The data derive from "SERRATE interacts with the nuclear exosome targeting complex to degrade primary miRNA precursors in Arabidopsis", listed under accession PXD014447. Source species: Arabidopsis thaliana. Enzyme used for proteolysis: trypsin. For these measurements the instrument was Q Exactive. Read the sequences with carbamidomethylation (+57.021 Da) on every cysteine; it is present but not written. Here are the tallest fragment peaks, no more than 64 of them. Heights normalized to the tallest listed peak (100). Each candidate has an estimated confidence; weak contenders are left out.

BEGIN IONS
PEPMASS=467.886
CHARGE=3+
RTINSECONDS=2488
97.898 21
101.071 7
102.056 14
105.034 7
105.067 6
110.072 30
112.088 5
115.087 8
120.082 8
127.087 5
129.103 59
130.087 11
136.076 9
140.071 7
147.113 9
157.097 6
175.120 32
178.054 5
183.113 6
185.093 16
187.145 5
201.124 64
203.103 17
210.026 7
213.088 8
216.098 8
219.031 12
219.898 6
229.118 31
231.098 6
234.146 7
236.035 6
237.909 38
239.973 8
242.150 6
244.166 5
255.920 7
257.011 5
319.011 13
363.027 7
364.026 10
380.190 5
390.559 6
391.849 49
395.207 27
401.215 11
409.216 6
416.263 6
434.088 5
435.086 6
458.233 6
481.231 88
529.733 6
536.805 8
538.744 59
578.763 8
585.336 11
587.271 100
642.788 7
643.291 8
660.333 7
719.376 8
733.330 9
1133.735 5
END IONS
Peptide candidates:
1. VEPDGDMTRPER (confidence 0.99)
PTMs: none | Elemental formula: C56H92N18O22S | Monoisotopic mass: 1400.6354 Da | Observed mass: 1400.636 Da | Stretches of unproven order: V1-E2, G5-D6, M7-R9, P10-E11
Peaks accounted for: 102.056 immonium E; 112.088 immonium R-NH3; 175.120 y1; 185.093 internal PD-CO; 201.124 a2; 213.088 internal PD; 229.118 b2; 391.849 y10^3+; 395.207 y6^2+; 401.215 y3; 481.231 y8^2+; 529.733 y9-H2O^2+; 538.744 y9^2+; 578.763 y10-NH3^2+; 587.271 y10^2+; 642.788 y11-H2O^2+; 643.291 y11-H2O^2+ iso1